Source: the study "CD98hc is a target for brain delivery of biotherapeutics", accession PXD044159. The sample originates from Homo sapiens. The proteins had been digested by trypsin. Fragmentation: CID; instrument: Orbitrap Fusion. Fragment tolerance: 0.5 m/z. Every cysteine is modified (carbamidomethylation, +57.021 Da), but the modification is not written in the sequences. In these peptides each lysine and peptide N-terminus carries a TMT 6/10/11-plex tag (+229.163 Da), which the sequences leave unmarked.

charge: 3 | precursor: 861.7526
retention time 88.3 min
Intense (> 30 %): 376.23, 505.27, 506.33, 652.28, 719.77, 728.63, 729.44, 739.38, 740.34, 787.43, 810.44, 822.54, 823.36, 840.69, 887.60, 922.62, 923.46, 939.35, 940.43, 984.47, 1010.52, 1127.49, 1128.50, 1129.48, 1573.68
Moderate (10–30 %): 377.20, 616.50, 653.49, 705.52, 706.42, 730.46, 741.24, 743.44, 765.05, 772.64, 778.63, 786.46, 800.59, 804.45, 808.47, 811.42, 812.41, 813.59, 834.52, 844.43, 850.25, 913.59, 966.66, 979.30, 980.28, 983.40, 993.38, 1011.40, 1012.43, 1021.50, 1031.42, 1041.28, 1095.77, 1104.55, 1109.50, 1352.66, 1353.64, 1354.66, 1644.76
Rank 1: LAYGGYEGSPQ(deam)GYAEASM(ox)EK
Confidence: 85%
PTMs: deamidation on Q11 and oxidation on M18 | Elemental formula: C108[13C]8H173N23[15N]2O39S | Theoretical neutral mass: 2582.2252 Da | Cleavages seen: 10 of 19 | From protein: Tensin-2 (TNS2, Q63HR2) | Position in protein: 621-640 | Taxon: Homo sapiens | Residues whose order the peaks leave open: L1-E7, P10-Y13
Peak labels:
y1 376.23
y1 isotope 377.20
y2 505.27
y3 652.28
y11²⁺ 728.63
y4 739.38
y12²⁺ 772.64
b13²⁺ 787.43
y5 810.44
y5 isotope 811.42
b15²⁺ 887.60
y6 939.35
b17²⁺ or y16-H2O²⁺ 966.66
b7 983.40
y7-NH3 993.38
y7 1010.52
y7 isotope 1011.40
b19²⁺ 1104.55
b9-H2O 1109.50
b9 1127.49
b13 1573.68
b14 1644.76